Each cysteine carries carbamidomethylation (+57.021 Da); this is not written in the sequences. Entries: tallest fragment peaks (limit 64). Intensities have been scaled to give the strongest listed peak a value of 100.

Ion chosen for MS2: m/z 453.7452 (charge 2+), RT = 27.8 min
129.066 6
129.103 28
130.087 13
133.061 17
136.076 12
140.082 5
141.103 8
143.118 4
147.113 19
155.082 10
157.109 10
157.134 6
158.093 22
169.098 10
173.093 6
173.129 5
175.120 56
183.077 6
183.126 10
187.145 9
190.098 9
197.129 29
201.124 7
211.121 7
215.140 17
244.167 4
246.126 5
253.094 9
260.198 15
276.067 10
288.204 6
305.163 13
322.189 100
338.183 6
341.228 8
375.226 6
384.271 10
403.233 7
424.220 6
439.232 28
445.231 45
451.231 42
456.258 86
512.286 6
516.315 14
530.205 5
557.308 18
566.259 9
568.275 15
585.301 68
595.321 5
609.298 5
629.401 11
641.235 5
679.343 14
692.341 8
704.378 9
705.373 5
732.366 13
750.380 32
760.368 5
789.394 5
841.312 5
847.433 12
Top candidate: QAKQEFR
Confidence: low, 40%
Alternative assignments: none
Neutral mass: 905.476 Da
Peak identities:
129.066 6 ?
129.103 28 ?
130.087 13 ?
133.061 17 ?
136.076 12 ?
140.082 5 ?
141.103 8 ?
143.118 4 ?
147.113 19 ?
155.082 10 ?
157.109 10 y1-18
157.134 6 ?
158.093 22 y1-17
169.098 10 ?
173.093 6 ?
173.129 5 ?
175.120 56 y1
183.077 6 b2-17
183.126 10 ?
187.145 9 ?
190.098 9 ?
197.129 29 ?
201.124 7 ?
211.121 7 ?
215.140 17 ?
244.167 4 ?
246.126 5 ?
253.094 9 ?
260.198 15 ?
276.067 10 ?
288.204 6 ?
305.163 13 y2-17
322.189 100 y2
338.183 6 ?
341.228 8 ?
375.226 6 ?
384.271 10 ?
403.233 7 ?
424.220 6 ?
439.232 28 b4-17
445.231 45 precursor-17(2+)
451.231 42 y3
456.258 86 b4
512.286 6 ?
516.315 14 ?
530.205 5 ?
557.308 18 a5
566.259 9 ?
568.275 15 b5-17
585.301 68 b5
595.321 5 ?
609.298 5 ?
629.401 11 ?
641.235 5 ?
679.343 14 ?
692.341 8 ?
704.378 9 a6
705.373 5 ?
732.366 13 b6
750.380 32 ?
760.368 5 ?
789.394 5 ?
841.312 5 ?
847.433 12 ?

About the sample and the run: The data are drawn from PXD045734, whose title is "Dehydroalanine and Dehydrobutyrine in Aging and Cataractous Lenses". In terms of species, the sample is from Homo sapiens. Recorded for this sample: material: lens fiber cells; extract: urea-insoluble fraction; lens region: inner nucleus. The protein sample was treated with trypsin for digestion. The spectra come from Q Exactive, and fragmentation was by HCD.